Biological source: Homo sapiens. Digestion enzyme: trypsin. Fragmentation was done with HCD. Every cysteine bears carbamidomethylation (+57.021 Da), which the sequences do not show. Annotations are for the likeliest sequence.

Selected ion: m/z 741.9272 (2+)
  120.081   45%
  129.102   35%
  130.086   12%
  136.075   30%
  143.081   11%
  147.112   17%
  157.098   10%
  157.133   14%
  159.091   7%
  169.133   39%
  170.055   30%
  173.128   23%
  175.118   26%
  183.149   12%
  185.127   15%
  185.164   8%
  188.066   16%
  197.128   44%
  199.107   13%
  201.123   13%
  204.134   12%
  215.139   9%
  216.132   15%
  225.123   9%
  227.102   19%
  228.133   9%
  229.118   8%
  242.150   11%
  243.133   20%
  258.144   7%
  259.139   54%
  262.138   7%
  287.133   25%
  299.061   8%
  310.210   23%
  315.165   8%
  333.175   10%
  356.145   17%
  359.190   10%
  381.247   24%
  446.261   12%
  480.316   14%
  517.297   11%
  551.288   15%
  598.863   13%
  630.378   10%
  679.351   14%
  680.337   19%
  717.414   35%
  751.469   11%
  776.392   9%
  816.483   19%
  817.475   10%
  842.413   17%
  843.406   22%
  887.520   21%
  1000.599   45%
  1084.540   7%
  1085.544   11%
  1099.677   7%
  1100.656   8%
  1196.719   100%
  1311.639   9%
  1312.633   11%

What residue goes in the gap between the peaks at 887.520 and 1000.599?
With a residue mass of 113.084, leucine or isoleucine (L/I) matches the gap of 113.079.

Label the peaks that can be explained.
* 147.112 = y1 +K
* 204.134 = y2 +G
* 333.175 = y3 +E
* 446.261 = y4 +L
* 517.297 = y5 +A
* 630.378 = y6 +L
* 717.414 = y7 +S
* 816.483 = y8 +V
* 887.520 = y9 +A
* 1000.599 = y10 +L
* 1099.677 = y11 +V
* 1196.719 = y12 +P
* 598.863 = y12^2+
* 188.066 = b2 +(+43.01)-SG
* 287.133 = b3 +V
* 129.102 = y1-18
* 130.086 = y1-17
* 315.165 = y3-18
* 170.055 = b2-18
* 259.139 = a3
* 258.144 = internal AVS
* 310.210 = internal PVL
* 381.247 = internal PVLA
* 480.316 = internal PVLAV

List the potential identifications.
1. (+43.01)-SGVPVLAVSLALEGK [0.99]